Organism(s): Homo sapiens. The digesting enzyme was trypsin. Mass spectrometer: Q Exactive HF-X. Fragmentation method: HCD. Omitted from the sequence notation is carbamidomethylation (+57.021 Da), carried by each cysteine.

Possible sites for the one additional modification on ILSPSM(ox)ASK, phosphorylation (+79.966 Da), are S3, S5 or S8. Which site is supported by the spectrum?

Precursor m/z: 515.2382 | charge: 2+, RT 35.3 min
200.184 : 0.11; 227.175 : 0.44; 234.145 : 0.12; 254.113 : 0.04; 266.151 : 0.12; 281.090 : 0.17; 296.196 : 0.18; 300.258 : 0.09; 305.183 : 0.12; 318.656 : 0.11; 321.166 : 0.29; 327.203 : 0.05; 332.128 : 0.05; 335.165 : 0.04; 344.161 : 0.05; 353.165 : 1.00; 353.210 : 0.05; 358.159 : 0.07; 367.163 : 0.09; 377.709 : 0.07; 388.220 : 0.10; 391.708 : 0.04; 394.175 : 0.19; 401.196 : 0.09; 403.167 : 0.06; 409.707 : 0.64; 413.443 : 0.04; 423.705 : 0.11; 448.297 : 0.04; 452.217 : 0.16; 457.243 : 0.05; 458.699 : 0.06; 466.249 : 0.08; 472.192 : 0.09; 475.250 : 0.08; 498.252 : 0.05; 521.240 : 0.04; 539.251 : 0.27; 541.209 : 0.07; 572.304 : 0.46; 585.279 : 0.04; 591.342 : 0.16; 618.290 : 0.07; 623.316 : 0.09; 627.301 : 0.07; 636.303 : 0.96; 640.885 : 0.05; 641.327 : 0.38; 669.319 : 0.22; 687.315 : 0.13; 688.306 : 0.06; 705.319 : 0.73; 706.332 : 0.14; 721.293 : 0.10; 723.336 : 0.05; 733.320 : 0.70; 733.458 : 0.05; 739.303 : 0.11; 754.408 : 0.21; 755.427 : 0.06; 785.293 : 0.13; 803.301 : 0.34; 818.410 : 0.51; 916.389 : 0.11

Fits S3, not S5: b3 at 394.175, y5 at 539.251 and y6 at 636.303. Checked against b3 at 394.175, y5 at 539.251 and y6 at 636.303: S3 fits, no fit for S8. site: S3 | peptide: ILS(ph)PSM(ox)ASK.

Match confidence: 0.99
Peak assignments: 353.17: y7-H3PO4++, 636.30: y6, 705.32: y7-H3PO4, 409.71: y8-H3PO4++, 818.41: y8-H3PO4, 572.30: y6-CH4SO, 227.18: b2, 803.30: y7, 539.25: y5, 394.18: b3, 296.20: b3-H3PO4, 281.09: internal-LS(ph), 452.22: y4, 785.29: y7-H2O, 305.18: y3, 234.15: y2, 739.30: y7-CH4SO, 916.39: y8, 318.66: y6++, 388.22: y4-CH4SO, 466.25: precursor-H3PO4++, 475.25: y5-CH4SO, 618.29: y6-H2O, 403.17: internal-PSM(ox)A, 458.70: y8++, 332.13: internal-PSM(ox), 521.24: y5-H2O